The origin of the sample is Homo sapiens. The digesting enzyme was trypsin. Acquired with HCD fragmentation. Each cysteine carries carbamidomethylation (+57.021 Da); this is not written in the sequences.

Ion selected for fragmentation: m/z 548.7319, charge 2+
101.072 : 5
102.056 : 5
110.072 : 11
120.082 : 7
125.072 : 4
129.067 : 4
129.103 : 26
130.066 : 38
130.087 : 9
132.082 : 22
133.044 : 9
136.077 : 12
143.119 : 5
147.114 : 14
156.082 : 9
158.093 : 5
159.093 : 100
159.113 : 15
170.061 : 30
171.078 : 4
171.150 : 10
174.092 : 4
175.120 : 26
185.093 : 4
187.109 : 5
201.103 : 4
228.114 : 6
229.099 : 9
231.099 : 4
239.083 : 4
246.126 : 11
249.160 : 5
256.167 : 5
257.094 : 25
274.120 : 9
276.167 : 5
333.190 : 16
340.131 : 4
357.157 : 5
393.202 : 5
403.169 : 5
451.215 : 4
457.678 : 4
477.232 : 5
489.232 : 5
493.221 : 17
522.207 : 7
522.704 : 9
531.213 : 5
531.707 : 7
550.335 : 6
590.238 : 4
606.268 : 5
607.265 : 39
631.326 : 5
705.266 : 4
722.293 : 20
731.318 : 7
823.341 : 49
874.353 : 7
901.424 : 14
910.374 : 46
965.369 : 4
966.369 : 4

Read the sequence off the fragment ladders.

The neutral mass calculated from the precursor m/z 548.7319 and charge 2+ is 1095.449 Da.

With water plus a proton (19.018) as the starting point, the y ladder from the C-terminus reads:
y1 175.120: +156.102 = R
y2 276.167: +101.047 = T
y3 333.190: +57.023 = G
y4 493.221: +160.031 = C(+57.02)
y5 607.265: +114.044 = N
y6 722.293: +115.028 = tentatively D
y7 823.341: +101.048 = T
y8 910.374: +87.033 = S
Delta (MH+ - last y): 186.08 = W

Combined: WST[115.028 Da]NCGTR. These steps give only the mass of each gap.

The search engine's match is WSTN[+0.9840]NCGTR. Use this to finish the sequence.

N[+0.9840] accounts for the 115.028 gap (calc. 115.027).
Its calculated mass is 1095.440 Da, and the precursor gives 1095.449.

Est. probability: 99%
Assignments: 133.044 [C(cam) immonium], 158.093 [y1-NH3], 159.093 [W immonium], 175.120 [y1], 246.126 [a2], 274.120 [b2], 276.167 [y2], 333.190 [y3], 357.157 [b3-H2O], 403.169 [y7-H2O^2], 493.221 [y4], 590.238 [y5-NH3], 607.265 [y5], 705.266 [y6-NH3], 722.293 [y6], 823.341 [y7], 910.374 [y8]